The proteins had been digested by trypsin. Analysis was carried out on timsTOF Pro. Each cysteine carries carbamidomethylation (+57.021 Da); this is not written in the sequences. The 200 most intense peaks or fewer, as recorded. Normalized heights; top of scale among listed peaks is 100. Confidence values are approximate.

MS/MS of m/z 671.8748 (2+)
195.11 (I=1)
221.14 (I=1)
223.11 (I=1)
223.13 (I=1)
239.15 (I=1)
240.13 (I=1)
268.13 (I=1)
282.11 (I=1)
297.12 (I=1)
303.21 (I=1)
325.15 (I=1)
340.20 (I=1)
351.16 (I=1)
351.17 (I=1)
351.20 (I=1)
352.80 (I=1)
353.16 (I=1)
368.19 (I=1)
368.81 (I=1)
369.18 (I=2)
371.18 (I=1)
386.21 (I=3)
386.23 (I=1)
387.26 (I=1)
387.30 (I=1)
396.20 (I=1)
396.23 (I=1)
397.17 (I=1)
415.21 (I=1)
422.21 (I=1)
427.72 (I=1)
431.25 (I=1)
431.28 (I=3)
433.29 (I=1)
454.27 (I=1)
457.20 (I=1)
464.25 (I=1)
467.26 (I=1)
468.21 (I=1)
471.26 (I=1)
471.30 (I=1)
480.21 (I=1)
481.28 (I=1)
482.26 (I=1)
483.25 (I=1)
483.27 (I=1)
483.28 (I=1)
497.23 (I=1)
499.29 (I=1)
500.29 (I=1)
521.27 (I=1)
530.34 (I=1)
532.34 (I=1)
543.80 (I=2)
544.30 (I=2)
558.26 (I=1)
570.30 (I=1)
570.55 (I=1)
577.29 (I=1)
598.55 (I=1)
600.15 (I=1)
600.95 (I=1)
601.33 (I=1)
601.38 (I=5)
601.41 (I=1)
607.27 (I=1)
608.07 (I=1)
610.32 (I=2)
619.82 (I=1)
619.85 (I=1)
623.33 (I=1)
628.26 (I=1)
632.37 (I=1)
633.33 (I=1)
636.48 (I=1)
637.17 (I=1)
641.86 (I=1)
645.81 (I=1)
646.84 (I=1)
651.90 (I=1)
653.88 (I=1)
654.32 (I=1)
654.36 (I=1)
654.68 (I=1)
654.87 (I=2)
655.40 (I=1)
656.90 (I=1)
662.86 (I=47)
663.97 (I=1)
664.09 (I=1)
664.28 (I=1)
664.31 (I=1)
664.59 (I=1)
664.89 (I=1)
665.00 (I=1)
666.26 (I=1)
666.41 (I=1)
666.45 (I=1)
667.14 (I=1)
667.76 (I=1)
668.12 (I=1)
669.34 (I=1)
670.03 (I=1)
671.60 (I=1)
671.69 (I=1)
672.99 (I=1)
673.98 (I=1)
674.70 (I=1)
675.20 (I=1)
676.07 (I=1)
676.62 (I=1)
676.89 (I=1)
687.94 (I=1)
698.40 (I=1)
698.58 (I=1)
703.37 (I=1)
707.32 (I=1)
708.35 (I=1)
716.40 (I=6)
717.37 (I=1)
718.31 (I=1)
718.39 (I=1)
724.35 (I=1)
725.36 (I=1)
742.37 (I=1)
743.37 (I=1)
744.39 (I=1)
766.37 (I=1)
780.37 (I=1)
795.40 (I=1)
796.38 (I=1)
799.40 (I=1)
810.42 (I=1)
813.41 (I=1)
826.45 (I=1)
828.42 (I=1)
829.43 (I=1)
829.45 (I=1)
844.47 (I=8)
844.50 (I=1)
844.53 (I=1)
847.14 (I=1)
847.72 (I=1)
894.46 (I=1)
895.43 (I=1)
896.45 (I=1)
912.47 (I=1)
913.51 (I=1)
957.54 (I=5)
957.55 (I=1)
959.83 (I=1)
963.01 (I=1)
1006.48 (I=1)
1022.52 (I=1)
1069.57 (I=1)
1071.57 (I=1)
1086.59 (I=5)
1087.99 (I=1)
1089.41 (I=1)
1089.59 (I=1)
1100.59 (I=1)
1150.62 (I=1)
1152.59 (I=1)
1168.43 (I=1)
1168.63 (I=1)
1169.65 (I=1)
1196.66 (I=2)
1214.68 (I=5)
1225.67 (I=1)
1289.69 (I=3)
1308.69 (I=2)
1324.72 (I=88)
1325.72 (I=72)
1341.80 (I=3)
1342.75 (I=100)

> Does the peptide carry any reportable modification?
No modification to report.

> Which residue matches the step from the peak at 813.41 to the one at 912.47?
Here the gap is 99.06, a match for valine (V) with its residue mass of 99.07.

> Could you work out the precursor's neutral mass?
Take the m/z, subtract 1.00728, multiply what remains by 2, and you get 1341.735 Da.

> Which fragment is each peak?
303.21 (y2 +KR), 431.28 (y3 +Q), 530.34 (y4 +V), 601.38 (y5 +A), 716.40 (y6 +D), 844.47 (y7 +Q), 957.55 (y8 +L), 1086.59 (y9 +E), 543.80 (y9++), 1214.68 (y10 +K), 386.21 (b3 +QKE), 499.29 (b4 +L), 742.37 (b6 +QD), 813.41 (b7 +A), 912.47 (b8 +V), 1168.63 (b10 +QK), 698.40 (y6-H2O), 826.45 (y7-H2O), 1069.57 (y9-NH3), 1196.66 (y10-H2O), 239.15 (b2-H2O), 240.13 (b2-NH3), 368.19 (b3-H2O), 369.18 (b3-NH3), 481.28 (b4-H2O), 482.26 (b4-NH3), 610.32 (b5-NH3), 724.35 (b6-H2O), 725.36 (b6-NH3), 795.40 (b7-H2O), 796.38 (b7-NH3), 894.46 (b8-H2O), 1022.52 (b9-H2O), 1150.62 (b10-H2O), 471.30 (a4), 662.86 (prec-H2O++), 1342.75 (prec), 483.27 (b4-NH3 isotope), 544.30 (y9++ isotope), 743.37 (b6 isotope)

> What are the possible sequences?
QKELQDAVQKR (confident, 99%)

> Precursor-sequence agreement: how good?
Expected m/z 671.8755; deviation -1.1 ppm.

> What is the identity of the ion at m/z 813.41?
m/z 813.41 is due to b7, that is, the first 7 residues (QKELQDA), charge 1+.